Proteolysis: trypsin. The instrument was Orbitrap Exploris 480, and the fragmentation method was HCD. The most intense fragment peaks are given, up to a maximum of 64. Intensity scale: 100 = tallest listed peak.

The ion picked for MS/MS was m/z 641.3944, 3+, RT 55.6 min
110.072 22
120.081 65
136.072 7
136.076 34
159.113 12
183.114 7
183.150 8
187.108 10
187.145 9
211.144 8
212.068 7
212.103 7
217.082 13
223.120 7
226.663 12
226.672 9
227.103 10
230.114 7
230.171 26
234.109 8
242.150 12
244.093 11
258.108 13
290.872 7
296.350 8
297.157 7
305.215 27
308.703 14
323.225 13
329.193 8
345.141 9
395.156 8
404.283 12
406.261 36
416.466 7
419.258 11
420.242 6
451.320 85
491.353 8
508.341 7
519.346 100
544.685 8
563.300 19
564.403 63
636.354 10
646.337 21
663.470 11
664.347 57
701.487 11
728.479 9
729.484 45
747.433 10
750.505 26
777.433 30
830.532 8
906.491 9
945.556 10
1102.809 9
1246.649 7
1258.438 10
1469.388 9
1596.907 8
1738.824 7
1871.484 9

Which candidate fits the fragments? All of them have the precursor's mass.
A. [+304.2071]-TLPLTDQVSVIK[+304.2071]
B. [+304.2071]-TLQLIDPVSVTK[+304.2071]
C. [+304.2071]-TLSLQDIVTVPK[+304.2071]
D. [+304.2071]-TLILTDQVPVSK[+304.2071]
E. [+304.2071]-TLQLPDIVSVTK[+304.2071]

Choose A, [+304.2071]-TLPLTDQVSVIK[+304.2071].

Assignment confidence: 99%
Explained peaks:
305.215  cleaved tag
345.141  TDQ internal
406.261  b1
451.320  y1
491.353  a2
519.346  b2
564.403  y2
663.470  y3
701.487  a4
729.484  b4
750.505  y4
830.532  b5
945.556  b6